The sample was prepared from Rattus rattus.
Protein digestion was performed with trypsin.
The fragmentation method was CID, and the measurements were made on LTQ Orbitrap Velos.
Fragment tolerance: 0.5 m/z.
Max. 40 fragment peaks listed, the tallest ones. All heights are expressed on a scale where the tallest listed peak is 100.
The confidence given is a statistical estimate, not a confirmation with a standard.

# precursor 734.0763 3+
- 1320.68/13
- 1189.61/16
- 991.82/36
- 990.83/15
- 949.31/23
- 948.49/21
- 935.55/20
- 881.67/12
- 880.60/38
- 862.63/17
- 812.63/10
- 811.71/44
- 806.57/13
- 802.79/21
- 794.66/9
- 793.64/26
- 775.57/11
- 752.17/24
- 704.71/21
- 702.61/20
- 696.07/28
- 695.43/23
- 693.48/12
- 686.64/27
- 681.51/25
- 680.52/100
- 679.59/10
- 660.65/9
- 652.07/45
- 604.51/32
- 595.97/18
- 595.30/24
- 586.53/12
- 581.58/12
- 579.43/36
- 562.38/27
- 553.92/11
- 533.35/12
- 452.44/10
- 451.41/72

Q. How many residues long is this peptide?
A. The peptide is 14 residues long.

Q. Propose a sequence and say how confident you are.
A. {"[+304.2054]-DLC[+57.0215]LENGTLSLTQK[+304.2054]": 0.99}

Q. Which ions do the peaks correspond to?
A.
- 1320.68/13 b9
- 1189.61/16 b8-H2O
- 991.82/36 unknown
- 990.83/15 unknown
- 949.31/23 unknown
- 948.49/21 unknown
- 935.55/20 b5
- 881.67/12 y5 isotope
- 880.60/38 y5
- 862.63/17 y5-H2O
- 812.63/10 unknown
- 811.71/44 b12++
- 806.57/13 b4
- 802.79/21 unknown
- 794.66/9 y4 isotope
- 793.64/26 y4
- 775.57/11 y4-H2O
- 752.17/24 b11-H2O++
- 704.71/21 b10++
- 702.61/20 unknown
- 696.07/28 unknown
- 695.43/23 b10-H2O++
- 693.48/12 b3
- 686.64/27 unknown
- 681.51/25 y3 isotope
- 680.52/100 y3
- 679.59/10 unknown
- 660.65/9 unknown
- 652.07/45 b9-H2O++
- 604.51/32 b8++
- 595.97/18 unknown
- 595.30/24 unknown
- 586.53/12 unknown
- 581.58/12 unknown
- 579.43/36 y2
- 562.38/27 y2-NH3
- 553.92/11 b7++
- 533.35/12 b2
- 452.44/10 y1 isotope
- 451.41/72 y1

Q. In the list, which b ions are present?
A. b2, b3, b4, b5, b7, b8, b9, b10 and b12.